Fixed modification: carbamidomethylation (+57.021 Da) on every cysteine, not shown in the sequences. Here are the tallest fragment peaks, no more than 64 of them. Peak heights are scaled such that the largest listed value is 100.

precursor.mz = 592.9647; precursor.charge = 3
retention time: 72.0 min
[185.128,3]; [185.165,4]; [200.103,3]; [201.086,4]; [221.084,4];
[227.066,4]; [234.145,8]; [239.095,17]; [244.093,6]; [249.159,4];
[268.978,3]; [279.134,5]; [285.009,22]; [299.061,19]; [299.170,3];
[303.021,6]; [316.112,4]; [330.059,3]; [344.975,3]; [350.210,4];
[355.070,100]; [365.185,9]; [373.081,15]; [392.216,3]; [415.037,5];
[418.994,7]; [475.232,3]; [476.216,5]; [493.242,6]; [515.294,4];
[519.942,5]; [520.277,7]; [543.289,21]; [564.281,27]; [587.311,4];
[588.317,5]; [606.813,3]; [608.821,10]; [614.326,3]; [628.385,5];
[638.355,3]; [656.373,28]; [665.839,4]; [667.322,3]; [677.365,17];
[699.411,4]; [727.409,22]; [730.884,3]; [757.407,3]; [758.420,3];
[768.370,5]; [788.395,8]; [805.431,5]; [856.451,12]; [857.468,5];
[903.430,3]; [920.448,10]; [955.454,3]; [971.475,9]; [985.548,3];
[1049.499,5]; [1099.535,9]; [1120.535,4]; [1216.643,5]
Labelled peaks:
234.145,y2+
365.185,y3+
493.242,y4+
564.281,y5+
677.365,y6+
805.431,y7+
920.448,y8+
1049.499,y9+
1120.535,y10+
543.289,b5+
656.373,b6+
727.409,b7+
856.451,b8+
971.475,b9+
1099.535,b10+
606.813,b11++
475.232,y4-H2O+
476.216,y4-NH3+
788.395,y7-NH3+
903.430,y8-NH3+
638.355,b6-H2O+
515.294,a5+
699.411,a7+
316.112,internal AED
Matches: {"ERGTVLAEDQLAQMSK via the M+1 peak": "90%"}
Modified residues: none
Molecular formula: C73H126N22O27S
Calculated monoisotopic mass: 1774.8883 Da
Matched intensity: 41%
Bonds covered: 10 of 15
From protein: Vacuolar-sorting protein SNF8 (SNF8, Q96H20)
Protein's organism: Homo sapiens
Precursor neutral mass: 1775.872 Da (M+1 peak)
Stretches of unproven order: E1-V5, S15-K16

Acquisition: Derived from Homo sapiens. Conditions of this sample: material: cell lysate tryptic digest; method: 1D RP UHPLC-MS/MS, 180 min gradient. The protease used was trypsin. The fragments were produced by HCD.